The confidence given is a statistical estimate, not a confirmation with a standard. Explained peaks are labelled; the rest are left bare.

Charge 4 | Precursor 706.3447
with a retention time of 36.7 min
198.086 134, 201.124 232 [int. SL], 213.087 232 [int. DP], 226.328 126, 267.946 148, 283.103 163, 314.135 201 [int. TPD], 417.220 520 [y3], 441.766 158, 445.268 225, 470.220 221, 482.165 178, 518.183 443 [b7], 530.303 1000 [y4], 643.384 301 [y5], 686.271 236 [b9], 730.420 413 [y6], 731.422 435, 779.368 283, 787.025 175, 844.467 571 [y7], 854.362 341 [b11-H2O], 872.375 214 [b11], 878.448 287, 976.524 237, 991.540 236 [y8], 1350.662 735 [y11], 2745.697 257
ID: SSGGGGDPAVSLEGTVTPDFFNSILNQR
Probability: 90%
Alternative assignments: none found
Modified residues: none
Chemical formula: C121H188N34O44
Calculated mass: 2821.3519 Da
Precursor error: -0.8 ppm
Share of listed intensity explained: 65%
Bonds covered: 10 of 27
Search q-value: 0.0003
Residues the ladder does not order: S1-D7, P8-A9, V10-S11, L12-T17, P18-F20, N26-R28

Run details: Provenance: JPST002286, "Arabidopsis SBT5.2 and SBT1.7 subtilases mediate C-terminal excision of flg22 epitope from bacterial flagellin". Protease for the digest: trypsin. The fragmentation method was HCD, and the measurements were made on Q Exactive.